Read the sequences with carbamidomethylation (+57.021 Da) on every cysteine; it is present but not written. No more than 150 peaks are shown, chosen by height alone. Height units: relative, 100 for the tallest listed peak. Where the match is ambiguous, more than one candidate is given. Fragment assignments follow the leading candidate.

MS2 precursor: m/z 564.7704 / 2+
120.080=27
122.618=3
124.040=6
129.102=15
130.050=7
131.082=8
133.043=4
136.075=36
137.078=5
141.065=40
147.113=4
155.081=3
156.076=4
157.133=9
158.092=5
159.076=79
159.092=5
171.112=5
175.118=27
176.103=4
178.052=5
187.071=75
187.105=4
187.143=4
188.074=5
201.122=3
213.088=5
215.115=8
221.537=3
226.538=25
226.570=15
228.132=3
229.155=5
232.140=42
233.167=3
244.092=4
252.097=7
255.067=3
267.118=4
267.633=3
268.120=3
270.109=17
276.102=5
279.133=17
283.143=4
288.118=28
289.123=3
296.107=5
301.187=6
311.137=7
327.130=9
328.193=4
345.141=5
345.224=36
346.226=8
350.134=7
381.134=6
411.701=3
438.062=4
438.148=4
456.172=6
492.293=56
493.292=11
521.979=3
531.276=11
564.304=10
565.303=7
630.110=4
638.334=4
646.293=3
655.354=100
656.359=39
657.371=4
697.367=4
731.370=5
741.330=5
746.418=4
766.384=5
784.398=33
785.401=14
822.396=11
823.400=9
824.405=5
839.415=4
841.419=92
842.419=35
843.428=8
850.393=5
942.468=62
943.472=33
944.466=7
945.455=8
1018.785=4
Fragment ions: y1 +R (175.118), y2 +G (232.140), y3 +I (345.224), y4 +F (492.293), y5 +Y (655.354), y6 +E (784.398), y7 +G (841.419), y8 +T (942.468), b2 +GE (187.071), b3 +T (288.118), b4 +G (345.141), y1-NH3 (158.092), y2-NH3 (215.115), y5-NH3 (638.334), y6-H2O (766.384), b3-H2O (270.109), b4-H2O (327.130), b5-H2O (456.172), a2 (159.076), IG internal (171.112), YF-CO internal (283.143), YF internal (311.137), GEY internal (350.134), Imm-F (120.080), Imm-Y (136.075), Imm-Y+i (137.078), b2+i (188.074), b3+i (289.123), y3+i (346.226), y4+i (493.292), y5+i (656.359), y6+i (785.401), y7+i (842.419), y7+2i (843.428), y8+i (943.472)
Possible identities:
- GETGEYFIGR, 99%
Calculated monoisotopic mass: 1127.5247 Da | Precursor mass error: +1.3 ppm | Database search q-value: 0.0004 | From protein: Type I glutamate--ammonia ligase (glnA, A0ABX5QTI6) | Residues: 159-168 | Organism: Fervidobacterium changbaicum | Cleavage: one end was not made by the enzyme | Residues the ladder does not order: G1-E2

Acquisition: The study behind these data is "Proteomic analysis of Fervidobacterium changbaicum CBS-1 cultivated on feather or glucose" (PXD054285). Organism of origin: Fervidobacterium changbaicum. Enzymatic digestion was performed using trypsin. For these measurements the instrument was Orbitrap Exploris 480.